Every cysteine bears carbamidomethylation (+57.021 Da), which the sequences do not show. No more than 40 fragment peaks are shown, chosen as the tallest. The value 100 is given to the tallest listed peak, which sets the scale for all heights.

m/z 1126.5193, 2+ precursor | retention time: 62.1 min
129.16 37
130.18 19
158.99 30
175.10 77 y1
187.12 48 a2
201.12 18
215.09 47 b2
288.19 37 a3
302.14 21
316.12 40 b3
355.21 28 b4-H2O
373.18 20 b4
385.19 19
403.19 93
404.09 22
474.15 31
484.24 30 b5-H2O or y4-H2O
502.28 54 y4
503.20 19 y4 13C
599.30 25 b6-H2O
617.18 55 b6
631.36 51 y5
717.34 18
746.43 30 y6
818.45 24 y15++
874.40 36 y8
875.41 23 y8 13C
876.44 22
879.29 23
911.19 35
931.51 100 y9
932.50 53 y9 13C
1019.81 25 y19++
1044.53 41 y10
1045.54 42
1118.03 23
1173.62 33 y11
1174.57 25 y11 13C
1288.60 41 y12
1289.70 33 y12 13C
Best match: DVTGEDVTFDELGGADEQAKR
Confidence in the match: 0.99
PTMs: none
Chemical formula: C93H146N26O39
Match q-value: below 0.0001
Protein match: Propionyl-CoA carboxylase beta chain (MSMEG_6391, A0R616)
Residues whose order the peaks leave open: D1-V2, E5-D6, V7-F9, G14-A15, Q18-K20

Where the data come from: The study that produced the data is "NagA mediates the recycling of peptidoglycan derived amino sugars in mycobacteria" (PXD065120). The sample material stems from Mycolicibacterium smegmatis. Sample conditions: material: whole cells; medium: Middlebrook 7H9; time: mid-exponential phase (OD600 0.8); genotype: nagA deletion mutant. The sample was digested using trypsin. Note that the instrument was Orbitrap Fusion. Low-resolution MS/MS; allow 0.5 m/z on fragment masses.